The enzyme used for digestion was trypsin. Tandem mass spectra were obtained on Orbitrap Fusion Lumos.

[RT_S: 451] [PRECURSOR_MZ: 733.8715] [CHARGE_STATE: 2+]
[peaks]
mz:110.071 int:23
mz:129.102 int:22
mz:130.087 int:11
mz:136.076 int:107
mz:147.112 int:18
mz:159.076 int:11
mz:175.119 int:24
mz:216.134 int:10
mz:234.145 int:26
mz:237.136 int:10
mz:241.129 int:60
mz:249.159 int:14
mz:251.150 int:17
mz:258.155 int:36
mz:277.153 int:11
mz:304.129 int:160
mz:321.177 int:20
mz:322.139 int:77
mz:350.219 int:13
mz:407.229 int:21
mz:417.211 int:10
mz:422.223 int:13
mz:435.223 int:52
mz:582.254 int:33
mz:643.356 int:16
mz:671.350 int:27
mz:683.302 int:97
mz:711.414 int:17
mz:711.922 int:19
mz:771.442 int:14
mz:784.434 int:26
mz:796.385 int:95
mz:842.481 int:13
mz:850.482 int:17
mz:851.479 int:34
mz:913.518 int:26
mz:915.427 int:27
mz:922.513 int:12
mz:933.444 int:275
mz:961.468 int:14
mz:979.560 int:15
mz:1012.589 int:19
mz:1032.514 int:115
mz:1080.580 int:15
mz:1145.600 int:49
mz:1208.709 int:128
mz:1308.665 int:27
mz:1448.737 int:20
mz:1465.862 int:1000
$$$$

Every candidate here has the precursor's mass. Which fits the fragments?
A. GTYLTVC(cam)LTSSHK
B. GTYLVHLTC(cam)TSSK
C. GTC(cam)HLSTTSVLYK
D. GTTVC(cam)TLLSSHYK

Selected: B, GTYLVHLTC(cam)TSSK.

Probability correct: 0.99
Interpreted peaks: immonium H at 110.071, y1-H2O at 129.102, y1-NH3 at 130.087, immonium Y at 136.076, y1 at 147.112, b2 at 159.076, y2-H2O at 216.134, y2 at 234.145, internal VH at 237.136, internal YL-CO at 249.159, internal HL at 251.150, internal YL at 277.153, b3-H2O at 304.129, y3 at 321.177, b3 at 322.139, internal LVH at 350.219, a4 at 407.229, b4-H2O at 417.211, y4 at 422.223, b4 at 435.223, y5 at 582.254, a6 at 643.356, b6 at 671.350, y6 at 683.302, b7 at 784.434, y7 at 796.385, y8-H2O at 915.427, y8 at 933.444, y9 at 1032.514, y10 at 1145.600, y11 at 1308.665
Likely interfering peptide: TRPVVAAGAVGLAQR [z=2] - y1 at 175.119, b2 at 258.155, y8 at 771.442, y9 at 842.481, y10 at 913.518, b11 at 979.560, y11 at 1012.589, y13 at 1208.709